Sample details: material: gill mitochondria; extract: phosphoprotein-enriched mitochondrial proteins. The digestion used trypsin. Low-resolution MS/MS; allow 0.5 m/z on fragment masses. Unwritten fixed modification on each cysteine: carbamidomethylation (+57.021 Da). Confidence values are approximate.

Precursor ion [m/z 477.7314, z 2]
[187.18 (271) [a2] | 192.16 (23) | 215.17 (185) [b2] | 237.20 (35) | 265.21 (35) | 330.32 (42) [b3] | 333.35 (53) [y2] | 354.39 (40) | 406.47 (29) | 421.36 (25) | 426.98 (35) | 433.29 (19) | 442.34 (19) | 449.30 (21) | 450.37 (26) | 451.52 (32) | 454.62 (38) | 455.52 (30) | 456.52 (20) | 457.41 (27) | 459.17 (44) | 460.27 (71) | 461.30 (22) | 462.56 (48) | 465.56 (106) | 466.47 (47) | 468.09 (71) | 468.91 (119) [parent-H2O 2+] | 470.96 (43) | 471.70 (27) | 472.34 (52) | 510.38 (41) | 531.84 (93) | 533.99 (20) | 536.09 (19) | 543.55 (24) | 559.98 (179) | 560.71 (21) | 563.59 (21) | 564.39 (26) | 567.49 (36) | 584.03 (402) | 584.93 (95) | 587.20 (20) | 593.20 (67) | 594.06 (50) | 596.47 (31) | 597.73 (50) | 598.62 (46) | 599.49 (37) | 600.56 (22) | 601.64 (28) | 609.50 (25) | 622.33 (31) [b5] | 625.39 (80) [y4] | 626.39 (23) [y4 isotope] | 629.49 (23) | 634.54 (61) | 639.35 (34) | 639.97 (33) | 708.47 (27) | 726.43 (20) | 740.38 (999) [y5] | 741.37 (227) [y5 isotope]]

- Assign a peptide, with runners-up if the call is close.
  #1 TLDYEWK: 99%